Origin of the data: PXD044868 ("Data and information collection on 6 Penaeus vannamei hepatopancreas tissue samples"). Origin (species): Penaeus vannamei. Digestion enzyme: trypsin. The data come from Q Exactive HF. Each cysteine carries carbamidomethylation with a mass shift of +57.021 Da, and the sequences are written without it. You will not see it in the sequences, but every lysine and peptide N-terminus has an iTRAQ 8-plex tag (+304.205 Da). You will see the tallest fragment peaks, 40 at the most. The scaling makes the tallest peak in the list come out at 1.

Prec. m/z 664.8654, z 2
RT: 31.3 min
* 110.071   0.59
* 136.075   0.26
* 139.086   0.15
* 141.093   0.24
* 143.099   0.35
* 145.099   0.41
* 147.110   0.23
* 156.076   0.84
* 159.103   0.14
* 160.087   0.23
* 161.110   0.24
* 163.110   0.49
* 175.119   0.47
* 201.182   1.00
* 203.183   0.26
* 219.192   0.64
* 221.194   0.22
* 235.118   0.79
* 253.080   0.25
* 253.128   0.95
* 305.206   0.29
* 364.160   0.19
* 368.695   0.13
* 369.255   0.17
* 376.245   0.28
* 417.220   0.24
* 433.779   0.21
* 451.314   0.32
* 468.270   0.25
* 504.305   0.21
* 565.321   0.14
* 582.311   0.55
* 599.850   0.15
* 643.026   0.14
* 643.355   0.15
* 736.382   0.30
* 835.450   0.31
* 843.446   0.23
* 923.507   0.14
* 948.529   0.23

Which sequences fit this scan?
YNPGVLQPH
Match confidence: 99%

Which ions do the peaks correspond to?
y(2) 253.13
y(1) 156.08
y(2)-H2O 235.12
immonium H 110.07
b(2) 582.31
b(5) 835.45
b(4) 736.38
intact tag 305.21
immonium Y 136.08
b(1) 468.27
b(6) 948.53
y(3)-NH3 364.16

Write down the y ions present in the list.
y1 and y2.